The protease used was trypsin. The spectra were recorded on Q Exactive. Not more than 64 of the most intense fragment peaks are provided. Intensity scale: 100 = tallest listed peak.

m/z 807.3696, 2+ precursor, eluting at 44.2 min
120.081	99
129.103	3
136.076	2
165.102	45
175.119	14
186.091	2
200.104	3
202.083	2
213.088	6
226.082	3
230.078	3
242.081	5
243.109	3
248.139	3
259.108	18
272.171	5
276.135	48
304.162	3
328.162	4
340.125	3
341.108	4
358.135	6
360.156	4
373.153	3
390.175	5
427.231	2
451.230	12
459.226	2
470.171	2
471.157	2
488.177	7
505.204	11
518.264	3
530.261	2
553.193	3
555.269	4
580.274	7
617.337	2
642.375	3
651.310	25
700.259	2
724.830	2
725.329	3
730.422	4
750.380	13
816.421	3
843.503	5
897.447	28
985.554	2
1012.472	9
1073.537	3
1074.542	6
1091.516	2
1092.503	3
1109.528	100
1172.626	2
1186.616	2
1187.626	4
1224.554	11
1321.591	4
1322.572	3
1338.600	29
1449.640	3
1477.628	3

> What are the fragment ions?
F immonium = 120.081 | y1 = 175.119 | int ND-28 = 202.083 | int DP = 213.088 | int ND = 230.078 | int QN = 243.109 | a2 = 248.139 | b2-17 = 259.108 | b2 = 276.135 | y2 = 304.162 | int QND = 358.135 | int PDF = 360.156 | b3-17 = 373.153 | b3 = 390.175 | y3 = 451.230 | int PDFV = 459.226 | b4-17 = 488.177 | b4 = 505.204 | int PDFVA = 530.261 | y9^2+ = 555.269 | y4 = 580.274 | y5 = 651.310 | b6-17 = 700.259 | y12-18^2+ = 724.830 | y12-18^2+ 13C = 725.329 | y6 = 750.380 | y7 = 897.447 | y8 = 1012.472 | y9-18 = 1091.516 | y9-17 = 1092.503 | y9 = 1109.528 | y10 = 1224.554 | y11 = 1338.600 | y12-17 = 1449.640

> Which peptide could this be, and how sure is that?
- FQNDPDFVAEFER	99%

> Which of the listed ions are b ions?
b2, b3 and b4.

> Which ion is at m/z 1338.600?
The ion observed at m/z 1338.600 is y11. It represents the last 11 residues (NDPDFVAEFER), charge 1+.

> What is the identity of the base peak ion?
m/z 1109.528 is due to y9, that is, the last 9 residues (PDFVAEFER), charge 1+.

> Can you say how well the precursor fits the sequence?
The m/z should be 807.3652 in theory, so the error is +5.5 ppm.